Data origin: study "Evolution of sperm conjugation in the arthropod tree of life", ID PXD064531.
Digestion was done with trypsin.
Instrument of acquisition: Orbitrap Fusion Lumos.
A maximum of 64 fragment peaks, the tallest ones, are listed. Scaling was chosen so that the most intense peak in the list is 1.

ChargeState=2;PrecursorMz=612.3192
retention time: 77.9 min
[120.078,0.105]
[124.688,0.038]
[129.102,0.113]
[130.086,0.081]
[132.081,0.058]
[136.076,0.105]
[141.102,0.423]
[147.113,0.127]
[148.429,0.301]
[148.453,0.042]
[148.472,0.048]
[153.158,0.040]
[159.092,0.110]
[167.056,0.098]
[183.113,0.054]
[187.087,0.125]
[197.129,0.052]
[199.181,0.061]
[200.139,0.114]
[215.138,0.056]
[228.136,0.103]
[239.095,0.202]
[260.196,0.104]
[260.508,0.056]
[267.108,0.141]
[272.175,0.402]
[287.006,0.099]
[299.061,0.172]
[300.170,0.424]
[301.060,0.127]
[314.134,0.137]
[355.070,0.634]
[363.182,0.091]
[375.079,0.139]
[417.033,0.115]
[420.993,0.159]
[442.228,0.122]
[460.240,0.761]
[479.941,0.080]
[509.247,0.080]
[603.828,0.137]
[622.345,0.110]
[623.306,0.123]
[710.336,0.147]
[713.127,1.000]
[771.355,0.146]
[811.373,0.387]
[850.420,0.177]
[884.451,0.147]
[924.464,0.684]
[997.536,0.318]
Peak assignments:
129.102  y1-H2O
130.086  y1-NH3
136.076  Y immonium
147.113  y1
159.092  W immonium
272.175  a2
300.170  b2
314.134  int(PTD)
363.182  y3
442.228  y4-H2O
460.240  y4
623.306  y5
710.336  y6
811.373  y7
924.464  y8
What it could be:
1. LWLTSYPTDK	0.99
Chemical formula: C58H86N12O17 | Error: +0.4 ppm | Cleavages seen: 7 of 9 | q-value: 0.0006 | Measured neutral mass: 1222.624 Da | Residues the ladder does not order: L1-W2, T8-D9